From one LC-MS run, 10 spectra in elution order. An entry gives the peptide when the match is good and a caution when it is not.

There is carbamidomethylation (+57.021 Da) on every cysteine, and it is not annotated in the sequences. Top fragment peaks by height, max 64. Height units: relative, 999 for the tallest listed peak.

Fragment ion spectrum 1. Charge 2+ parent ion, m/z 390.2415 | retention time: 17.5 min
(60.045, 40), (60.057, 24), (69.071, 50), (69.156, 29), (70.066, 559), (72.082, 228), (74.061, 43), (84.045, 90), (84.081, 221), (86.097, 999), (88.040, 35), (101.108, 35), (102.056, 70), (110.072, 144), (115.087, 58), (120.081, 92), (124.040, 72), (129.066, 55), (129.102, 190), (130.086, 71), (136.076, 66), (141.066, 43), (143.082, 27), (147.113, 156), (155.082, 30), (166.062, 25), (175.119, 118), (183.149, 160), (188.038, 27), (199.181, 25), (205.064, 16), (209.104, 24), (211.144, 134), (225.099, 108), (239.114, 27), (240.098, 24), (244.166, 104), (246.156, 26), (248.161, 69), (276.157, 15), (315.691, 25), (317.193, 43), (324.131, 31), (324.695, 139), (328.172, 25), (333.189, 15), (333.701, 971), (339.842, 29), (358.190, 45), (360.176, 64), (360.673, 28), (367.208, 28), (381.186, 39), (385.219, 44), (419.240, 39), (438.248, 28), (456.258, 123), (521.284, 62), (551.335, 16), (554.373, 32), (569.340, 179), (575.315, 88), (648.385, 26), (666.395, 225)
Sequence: IPLAHTK [almost certain]
Modifications: none
Chemical formula: C36H62N10O9
Precursor mass error: -2.1 ppm
Order not fixed by the main ion series: none
Ions assigned: immonium P at 70.066, immonium T at 74.061, immonium K-NH3 at 84.081, immonium L/I at 86.097, immonium K at 101.108, immonium H at 110.072, y1-H2O at 129.102, y1-NH3 at 130.086, y1 at 147.113, a2 at 183.149, internal AH at 209.104, b2 at 211.144, internal HT at 239.114, y2 at 248.161, b6²⁺ at 317.193, y6-H2O²⁺ at 324.695, y6²⁺ at 333.701, y3-H2O at 367.208, y3 at 385.219, internal PLAH at 419.240, y4-H2O at 438.248, y4 at 456.258, y5-H2O at 551.335, y5 at 569.340, y6-H2O at 648.385, y6 at 666.395

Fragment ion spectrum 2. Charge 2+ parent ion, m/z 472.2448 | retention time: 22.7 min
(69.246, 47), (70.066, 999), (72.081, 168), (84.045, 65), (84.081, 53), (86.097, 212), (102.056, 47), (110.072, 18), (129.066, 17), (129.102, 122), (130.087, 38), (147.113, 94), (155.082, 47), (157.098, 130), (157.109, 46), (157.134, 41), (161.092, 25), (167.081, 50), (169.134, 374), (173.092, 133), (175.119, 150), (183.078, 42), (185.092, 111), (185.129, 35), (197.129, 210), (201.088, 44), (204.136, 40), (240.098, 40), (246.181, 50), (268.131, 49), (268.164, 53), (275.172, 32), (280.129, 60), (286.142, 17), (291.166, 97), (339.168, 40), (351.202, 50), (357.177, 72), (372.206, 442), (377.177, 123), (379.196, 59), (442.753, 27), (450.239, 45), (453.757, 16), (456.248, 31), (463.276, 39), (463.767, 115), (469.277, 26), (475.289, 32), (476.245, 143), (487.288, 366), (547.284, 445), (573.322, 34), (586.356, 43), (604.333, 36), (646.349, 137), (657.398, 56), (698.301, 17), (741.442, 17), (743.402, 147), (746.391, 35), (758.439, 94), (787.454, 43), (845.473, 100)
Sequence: EAPVAVSDR [highly likely]
Modifications: none
Chemical formula: C39H66N12O15
Precursor mass error: -2.1 ppm
Order not fixed by the main ion series: E1-A2, S7-D8
Ions assigned: immonium P at 70.066, immonium V at 72.081, immonium E-H2O at 84.045, a1 at 102.056, y1-H2O at 157.109, internal PV-CO at 169.134, a2 at 173.092, y1 at 175.119, b2-H2O at 183.078, internal PV at 197.129, b2 at 201.088, internal APV at 268.164, b3-H2O at 280.129, y7²⁺ at 372.206, y3 at 377.177, b4-H2O at 379.196, b5-H2O at 450.239, y4 at 476.245, y5 at 547.284, y6 at 646.349, y7 at 743.402

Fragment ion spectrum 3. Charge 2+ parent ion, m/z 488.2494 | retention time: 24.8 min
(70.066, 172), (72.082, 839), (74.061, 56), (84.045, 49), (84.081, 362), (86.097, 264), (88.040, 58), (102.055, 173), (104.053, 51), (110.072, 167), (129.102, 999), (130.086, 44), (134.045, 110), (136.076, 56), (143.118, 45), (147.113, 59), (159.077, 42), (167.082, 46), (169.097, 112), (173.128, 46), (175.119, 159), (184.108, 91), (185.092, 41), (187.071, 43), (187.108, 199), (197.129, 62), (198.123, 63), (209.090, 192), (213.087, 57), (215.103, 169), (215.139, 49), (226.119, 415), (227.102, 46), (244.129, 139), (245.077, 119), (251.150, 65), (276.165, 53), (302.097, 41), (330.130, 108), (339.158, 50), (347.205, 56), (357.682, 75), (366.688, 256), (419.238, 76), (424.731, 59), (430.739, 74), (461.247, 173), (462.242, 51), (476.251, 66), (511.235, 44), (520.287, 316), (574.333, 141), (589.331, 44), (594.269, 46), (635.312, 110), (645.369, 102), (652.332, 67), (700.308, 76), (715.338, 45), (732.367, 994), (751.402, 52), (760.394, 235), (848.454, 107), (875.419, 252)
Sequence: DKPDTPFR [highly likely]
Modifications: none
Chemical formula: C43H66N12O14
Precursor mass error: +2.2 ppm
Order not fixed by the main ion series: P6-F7
Ions assigned: immonium P at 70.066, immonium T at 74.061, immonium K-NH3 at 84.081, a1 at 88.040, y1 at 175.119, b2-H2O at 226.119, b2-NH3 at 227.102, b2 at 244.129, y6-H2O²⁺ at 357.682, y6²⁺ at 366.688, y3 at 419.238, y7²⁺ at 430.739, y4 at 520.287, y5 at 635.312, y6-NH3 at 715.338, y6 at 732.367
Probable co-eluting peptide: VDDALNATR/2 at m/z 487.75, with b2 at 215.103, y2 at 276.165, b3 at 330.130, y3 at 347.205, y4 at 461.247, y5 at 574.333, y6 at 645.369, y7 at 760.394, y8 at 875.419

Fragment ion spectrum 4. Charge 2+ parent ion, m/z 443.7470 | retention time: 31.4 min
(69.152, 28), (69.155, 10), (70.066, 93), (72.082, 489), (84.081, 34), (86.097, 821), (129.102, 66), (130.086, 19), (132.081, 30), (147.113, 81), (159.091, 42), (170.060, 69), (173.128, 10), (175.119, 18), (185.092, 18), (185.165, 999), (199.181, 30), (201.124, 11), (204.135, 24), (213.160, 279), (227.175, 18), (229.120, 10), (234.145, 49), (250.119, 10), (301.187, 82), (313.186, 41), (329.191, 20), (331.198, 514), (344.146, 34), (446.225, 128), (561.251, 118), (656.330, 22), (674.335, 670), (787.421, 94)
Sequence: unknown

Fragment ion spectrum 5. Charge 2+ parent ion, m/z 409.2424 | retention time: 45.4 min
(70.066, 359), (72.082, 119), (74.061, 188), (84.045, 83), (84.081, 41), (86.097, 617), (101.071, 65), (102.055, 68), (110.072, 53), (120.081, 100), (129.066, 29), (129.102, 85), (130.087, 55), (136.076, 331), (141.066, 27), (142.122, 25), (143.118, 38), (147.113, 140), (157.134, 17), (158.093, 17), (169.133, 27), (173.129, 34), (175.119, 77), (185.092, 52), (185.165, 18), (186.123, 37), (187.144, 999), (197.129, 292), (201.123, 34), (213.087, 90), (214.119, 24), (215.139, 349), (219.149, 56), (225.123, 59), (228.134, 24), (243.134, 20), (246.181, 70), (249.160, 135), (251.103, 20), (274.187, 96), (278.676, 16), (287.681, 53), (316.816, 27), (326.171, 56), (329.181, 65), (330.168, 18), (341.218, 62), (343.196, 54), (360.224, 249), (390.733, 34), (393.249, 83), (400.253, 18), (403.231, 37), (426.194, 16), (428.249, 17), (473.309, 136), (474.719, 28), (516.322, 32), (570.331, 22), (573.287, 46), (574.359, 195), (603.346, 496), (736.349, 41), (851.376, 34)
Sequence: ELTINVK as its M+1 isotope [more likely than not]
Ions assigned: immonium V at 72.082, immonium T at 74.061, immonium E-H2O at 84.045, immonium K-NH3 at 84.081, immonium L/I at 86.097, a1 at 102.055, y1-H2O at 129.102, y1-NH3 at 130.087, y1 at 147.113, a2 at 215.139, b2-H2O at 225.123, b2 at 243.134, y2 at 246.181, y5-H2O²⁺ at 278.676, y5²⁺ at 287.681, b3-H2O at 326.171, internal TIN at 329.181, y3-NH3 at 343.196, y3 at 360.224, internal TINV at 428.249, y4 at 473.309, y5 at 574.359

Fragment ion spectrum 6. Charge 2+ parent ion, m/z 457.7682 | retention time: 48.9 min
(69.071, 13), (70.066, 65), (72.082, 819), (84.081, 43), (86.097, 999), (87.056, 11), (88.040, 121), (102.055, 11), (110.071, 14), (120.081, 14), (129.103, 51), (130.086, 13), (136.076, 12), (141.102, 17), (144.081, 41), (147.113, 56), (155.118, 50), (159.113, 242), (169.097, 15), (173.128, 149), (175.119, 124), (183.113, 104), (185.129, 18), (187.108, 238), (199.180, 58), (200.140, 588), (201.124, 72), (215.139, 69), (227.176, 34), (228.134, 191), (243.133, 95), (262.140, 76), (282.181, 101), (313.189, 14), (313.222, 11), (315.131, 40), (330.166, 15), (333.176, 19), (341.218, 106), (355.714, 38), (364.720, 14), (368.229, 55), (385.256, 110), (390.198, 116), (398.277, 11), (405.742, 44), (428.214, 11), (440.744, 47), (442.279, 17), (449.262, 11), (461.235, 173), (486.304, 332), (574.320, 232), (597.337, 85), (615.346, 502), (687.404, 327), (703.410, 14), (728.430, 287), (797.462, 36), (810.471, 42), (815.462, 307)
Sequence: NLLLAGADK [almost certain]
Modifications: none
Chemical formula: C40H71N11O13
Precursor mass error: -1.6 ppm
From protein: Imidazole glycerol phosphate synthase subunit HisF (hisF, A0A3G8M6Y9)
Residues: 91-99
Order not fixed by the main ion series: N1-L2
Ions assigned: immonium K-NH3 at 84.081, immonium L/I at 86.097, a1 at 87.056, immonium D at 88.040, y1-H2O at 129.103, y1-NH3 at 130.086, y1 at 147.113, a2 at 200.140, b2 at 228.134, y2 at 262.140, internal LAGA at 313.189, a3 at 313.222, internal AGAD at 315.131, y3 at 333.176, b3 at 341.218, y4 at 390.198, y5 at 461.235, y6 at 574.320, y7 at 687.404
Probable co-eluting peptide: VSIETPIR/2 at m/z 457.77, with y1 at 175.119, b2 at 187.108, y3 at 385.256, y4 at 486.304, y5 at 615.346, y6 at 728.430, y7 at 815.462

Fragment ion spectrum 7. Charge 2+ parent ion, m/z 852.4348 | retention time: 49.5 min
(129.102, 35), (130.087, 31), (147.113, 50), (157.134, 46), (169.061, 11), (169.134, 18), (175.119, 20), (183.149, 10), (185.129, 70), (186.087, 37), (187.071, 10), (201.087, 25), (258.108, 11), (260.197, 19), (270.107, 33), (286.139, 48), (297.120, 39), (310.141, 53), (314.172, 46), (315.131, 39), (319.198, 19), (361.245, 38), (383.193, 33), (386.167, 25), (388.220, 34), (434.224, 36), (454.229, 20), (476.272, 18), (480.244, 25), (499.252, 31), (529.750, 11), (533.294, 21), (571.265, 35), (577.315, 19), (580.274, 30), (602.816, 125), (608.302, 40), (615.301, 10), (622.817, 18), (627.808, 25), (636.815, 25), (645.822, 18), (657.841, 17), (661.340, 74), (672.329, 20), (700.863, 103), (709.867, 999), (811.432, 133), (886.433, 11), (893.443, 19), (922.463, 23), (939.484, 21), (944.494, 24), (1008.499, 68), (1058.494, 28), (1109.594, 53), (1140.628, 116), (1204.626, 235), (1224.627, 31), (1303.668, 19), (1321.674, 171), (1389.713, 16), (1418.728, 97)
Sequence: unknown

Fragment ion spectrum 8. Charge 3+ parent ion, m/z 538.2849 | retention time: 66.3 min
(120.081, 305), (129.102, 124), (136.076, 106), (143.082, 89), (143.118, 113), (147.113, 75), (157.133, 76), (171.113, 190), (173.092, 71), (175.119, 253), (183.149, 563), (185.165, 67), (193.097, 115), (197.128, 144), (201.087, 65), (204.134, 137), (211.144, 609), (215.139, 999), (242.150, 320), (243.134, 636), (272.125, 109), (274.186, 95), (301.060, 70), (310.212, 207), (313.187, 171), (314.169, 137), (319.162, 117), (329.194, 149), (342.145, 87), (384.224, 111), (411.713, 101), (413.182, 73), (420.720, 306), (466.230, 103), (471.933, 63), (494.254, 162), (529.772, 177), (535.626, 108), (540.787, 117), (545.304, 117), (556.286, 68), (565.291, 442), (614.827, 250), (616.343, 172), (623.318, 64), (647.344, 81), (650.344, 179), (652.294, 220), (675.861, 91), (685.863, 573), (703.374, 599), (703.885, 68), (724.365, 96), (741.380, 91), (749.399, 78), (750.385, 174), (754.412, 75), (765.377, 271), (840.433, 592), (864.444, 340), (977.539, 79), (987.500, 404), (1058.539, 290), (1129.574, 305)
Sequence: unidentified

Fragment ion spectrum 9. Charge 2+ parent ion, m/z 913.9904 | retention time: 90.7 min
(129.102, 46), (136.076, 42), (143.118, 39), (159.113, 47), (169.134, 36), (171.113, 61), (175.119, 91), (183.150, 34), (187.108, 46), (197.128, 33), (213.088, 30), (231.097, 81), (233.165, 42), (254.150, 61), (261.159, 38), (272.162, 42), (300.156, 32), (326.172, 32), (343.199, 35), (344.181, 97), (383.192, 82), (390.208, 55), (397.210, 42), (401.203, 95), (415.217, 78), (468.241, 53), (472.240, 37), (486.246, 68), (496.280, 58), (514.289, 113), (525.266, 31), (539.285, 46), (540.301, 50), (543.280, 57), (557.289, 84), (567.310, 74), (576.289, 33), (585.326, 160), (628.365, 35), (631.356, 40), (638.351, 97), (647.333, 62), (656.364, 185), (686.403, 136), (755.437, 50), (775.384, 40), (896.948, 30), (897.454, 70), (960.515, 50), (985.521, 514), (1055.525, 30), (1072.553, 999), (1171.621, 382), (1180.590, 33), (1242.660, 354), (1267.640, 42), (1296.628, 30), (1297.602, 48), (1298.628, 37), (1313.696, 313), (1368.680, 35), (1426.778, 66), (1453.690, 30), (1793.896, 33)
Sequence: not identified

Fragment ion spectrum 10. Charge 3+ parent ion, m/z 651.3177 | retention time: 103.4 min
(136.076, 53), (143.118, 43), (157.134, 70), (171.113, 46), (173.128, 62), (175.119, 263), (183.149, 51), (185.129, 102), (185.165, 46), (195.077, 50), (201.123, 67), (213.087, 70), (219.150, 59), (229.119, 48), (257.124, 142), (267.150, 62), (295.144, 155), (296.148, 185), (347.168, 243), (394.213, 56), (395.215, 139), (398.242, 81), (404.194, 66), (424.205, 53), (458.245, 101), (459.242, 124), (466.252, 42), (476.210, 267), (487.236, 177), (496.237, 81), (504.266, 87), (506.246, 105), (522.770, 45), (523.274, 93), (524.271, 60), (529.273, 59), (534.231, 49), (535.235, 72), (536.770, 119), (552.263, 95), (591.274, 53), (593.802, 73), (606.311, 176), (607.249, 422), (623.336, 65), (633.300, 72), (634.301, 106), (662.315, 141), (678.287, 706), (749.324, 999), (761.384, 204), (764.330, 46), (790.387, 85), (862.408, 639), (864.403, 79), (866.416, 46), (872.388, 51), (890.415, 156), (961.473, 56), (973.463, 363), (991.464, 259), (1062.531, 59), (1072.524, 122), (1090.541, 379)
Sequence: none found

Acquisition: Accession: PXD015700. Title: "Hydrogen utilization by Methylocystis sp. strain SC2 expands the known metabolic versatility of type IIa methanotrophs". Sample: Methylocystis hydrogenophila. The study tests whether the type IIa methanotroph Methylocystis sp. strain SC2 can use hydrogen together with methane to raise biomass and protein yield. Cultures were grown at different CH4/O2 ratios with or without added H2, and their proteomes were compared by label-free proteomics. Experimental condition: strain: SC2; material: cells. The digestion used trypsin. Recorded on Q Exactive.